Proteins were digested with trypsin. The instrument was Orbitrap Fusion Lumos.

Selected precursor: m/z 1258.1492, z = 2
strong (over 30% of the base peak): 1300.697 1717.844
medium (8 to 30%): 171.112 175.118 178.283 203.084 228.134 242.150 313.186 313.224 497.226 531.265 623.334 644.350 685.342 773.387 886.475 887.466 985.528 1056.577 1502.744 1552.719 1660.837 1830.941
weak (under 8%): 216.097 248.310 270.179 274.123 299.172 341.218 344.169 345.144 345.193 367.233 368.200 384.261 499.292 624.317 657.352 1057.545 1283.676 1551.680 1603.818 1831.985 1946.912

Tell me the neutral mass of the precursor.
The m/z less the proton mass (1.00728), all multiplied by 2, is 2514.284 Da.

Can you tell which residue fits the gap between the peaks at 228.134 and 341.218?
The match is leucine or isoleucine (L/I): gap 113.084, residue mass 113.084.

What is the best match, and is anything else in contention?
  AVGLASADIGGTSDPFAVIELNNQR (confidence 99%)

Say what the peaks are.
y1 +R 175.118, y4 +NNQ 531.265, y5 +L 644.350, y6 +E 773.387, y7 +I 886.475, y8 +V 985.528, y9 +A 1056.577, y11 +PF 1300.697, y13 +SD 1502.744, y14 +T 1603.818, y15 +G 1660.837, y16 +G 1717.844, y17 +I 1830.941, b2 +AV 171.112, b3 +G 228.134, b4 +L 341.218, b6 +AS 499.292, b8 +AD 685.342, y11-NH3 1283.676, a4 313.224, a8 657.352, int GGT 216.097, int GLA 242.150, int VGL 270.179

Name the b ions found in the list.
b2, b3, b4, b6 and b8.

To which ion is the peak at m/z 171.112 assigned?
That peak, m/z 171.112, is b2: the first 2 residues (AV), charge 1+.

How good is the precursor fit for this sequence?
Error +4.9 ppm vs. calculated m/z 1258.1430.